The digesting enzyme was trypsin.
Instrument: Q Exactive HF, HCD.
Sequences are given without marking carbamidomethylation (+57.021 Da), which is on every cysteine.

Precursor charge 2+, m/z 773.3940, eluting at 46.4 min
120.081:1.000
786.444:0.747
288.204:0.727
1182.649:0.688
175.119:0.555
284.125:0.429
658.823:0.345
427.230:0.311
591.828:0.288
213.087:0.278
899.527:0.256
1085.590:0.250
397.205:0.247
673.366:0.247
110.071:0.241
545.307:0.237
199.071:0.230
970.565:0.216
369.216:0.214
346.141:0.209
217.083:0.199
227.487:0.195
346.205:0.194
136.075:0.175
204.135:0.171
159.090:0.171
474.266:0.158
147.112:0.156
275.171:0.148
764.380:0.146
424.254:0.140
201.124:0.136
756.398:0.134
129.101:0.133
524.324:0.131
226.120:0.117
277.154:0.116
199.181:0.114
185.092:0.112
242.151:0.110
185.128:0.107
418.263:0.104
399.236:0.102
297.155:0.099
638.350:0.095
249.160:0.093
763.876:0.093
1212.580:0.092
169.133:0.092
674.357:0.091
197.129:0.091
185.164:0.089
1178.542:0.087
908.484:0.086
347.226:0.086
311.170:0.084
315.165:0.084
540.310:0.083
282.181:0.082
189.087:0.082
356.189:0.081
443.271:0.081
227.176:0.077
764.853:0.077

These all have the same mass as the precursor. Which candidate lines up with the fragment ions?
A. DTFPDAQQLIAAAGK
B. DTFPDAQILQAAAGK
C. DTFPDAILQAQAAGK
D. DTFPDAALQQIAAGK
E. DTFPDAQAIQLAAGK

C - DTFPDAILQAQAAGK. Matched b and y fragment ions: 10 for A, 11 for B, 14 for C, 10 for D and 10 for E.

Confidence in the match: near certain
Labelled peaks: y1 +K at 147.11, y2 +G at 204.14, y3 +A at 275.17, y4 +A at 346.21, y5 +Q at 474.27, y6 +A at 545.31, y7 +Q at 673.37, y8 +L at 786.44, y9 +I at 899.53, y10 +A at 970.57, y11 +D at 1085.59, y12 +P at 1182.65, y12²⁺ at 591.83, b2 +DT at 217.08, y1-H2O at 129.10, b2-H2O at 199.07, b3-H2O at 346.14, a2 at 189.09, parent-H2O²⁺ at 764.38, internal PD-CO at 185.09, internal AI at 185.13, internal IL-CO at 199.18, internal PD at 213.09, internal IL at 227.18, internal LQ at 242.15, internal PDA at 284.13, internal PDAI at 397.21, internal PDAILQ at 638.35, immonium F at 120.08